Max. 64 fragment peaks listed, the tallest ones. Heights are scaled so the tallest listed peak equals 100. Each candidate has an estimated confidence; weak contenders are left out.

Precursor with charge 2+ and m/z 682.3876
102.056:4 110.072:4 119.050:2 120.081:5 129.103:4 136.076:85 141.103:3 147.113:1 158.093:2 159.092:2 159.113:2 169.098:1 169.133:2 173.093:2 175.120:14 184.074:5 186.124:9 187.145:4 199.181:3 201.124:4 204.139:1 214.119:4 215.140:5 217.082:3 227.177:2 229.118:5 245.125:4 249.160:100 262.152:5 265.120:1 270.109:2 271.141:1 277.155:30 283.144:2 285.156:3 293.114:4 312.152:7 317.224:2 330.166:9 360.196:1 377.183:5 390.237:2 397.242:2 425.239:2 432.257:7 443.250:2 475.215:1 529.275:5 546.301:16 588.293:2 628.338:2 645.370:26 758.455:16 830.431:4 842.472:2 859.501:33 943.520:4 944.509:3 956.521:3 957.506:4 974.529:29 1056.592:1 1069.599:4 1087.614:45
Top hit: YILDTLVNGLSR
Assignment confidence: 90%
PTMs: none | Formula: C61H102N16O19 | Precursor neutral mass: 1362.761 Da | Order taken from the database: Y1-I2, G9-L10
Identified fragments: a2 249.160; imm Y 136.076; y10 1087.614; y8 859.501; b2 277.155; y9 974.529; y6 645.370; y5 546.301; y7 758.455; y1 175.120; int. LDT 330.166; int. VN-CO 186.124; y4 432.257; int. TL 215.140; int. LD 229.118; y5-NH3 529.275; y2 262.152; int. TL-CO 187.145; y10-H2O 1069.599; int. VN 214.119; y2-NH3 245.125; y9-NH3 957.506; int. LS 201.124; y9-H2O 956.521; int. IL-CO 199.181; int. DT 217.082; int. NGL 285.156; y6-NH3 628.338; y1-NH3 158.093; int. ILDT 443.250; y8-NH3 842.472; b3 390.237; int. IL 227.177; int. VNG 271.141

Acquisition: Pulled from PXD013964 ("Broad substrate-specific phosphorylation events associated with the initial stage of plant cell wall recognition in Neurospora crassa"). Sampled organism(s): Neurospora crassa. Recorded for this sample: strain: FGSC 2489; genotype: wild type; medium: Vogel's salts, pre-grown on 2% sucrose; treatment: D-xylose; dose: 2 mM; time: 2 minute. The proteins underwent trypsin digestion. Data were collected on Q Exactive.